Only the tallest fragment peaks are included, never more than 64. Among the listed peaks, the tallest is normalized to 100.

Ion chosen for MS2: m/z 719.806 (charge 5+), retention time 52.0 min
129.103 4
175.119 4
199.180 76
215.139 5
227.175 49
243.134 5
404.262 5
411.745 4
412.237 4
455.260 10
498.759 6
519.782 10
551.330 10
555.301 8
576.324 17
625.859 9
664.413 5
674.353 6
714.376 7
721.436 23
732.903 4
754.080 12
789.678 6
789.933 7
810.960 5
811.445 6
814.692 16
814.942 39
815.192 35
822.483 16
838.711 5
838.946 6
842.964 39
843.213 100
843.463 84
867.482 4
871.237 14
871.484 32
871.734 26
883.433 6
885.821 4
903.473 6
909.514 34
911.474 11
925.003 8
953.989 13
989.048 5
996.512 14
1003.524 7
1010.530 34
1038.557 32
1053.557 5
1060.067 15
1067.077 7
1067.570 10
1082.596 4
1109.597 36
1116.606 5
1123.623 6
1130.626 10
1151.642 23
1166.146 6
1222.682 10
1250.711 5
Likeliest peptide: ILITVERDPANLPWKDLGVDVVLESTGLFTKR 99%
Modifications: none | Calculated mass: 3593.9821 Da | Matched intensity: 37% | Bonds covered: 17 of 31 | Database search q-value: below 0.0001 | Residues the ladder does not order: I3-D8, P9-N11, P13-W14, D16-V19, D20-V21, T30-K31
Fragment ions: 175.119 y1 | 199.180 a2 | 227.175 b2 | 404.262 y3 | 411.745 y7^2 | 412.237 internal PWK | 455.260 y8^2 | 519.782 y9^2 | 551.330 y4 | 576.324 y10^2 | 625.859 y11^2 | 664.413 y5 | 721.436 y6 | 732.903 y13^2 | 754.080 y20^3 | 822.483 y7 | 885.821 y24^3 | 909.514 y8 | 925.003 y17^2 | 989.048 y18^2 | 1038.557 y9 | 1130.626 y20^2 | 1151.642 y10 | 1222.682 b11 | 1250.711 y11

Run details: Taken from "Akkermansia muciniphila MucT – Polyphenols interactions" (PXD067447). The specimen is from Akkermansia muciniphila ATCC BAA-835. The enzyme used for digestion was trypsin. Mass spectrometer: Orbitrap Exploris 480. Fragmentation method: HCD.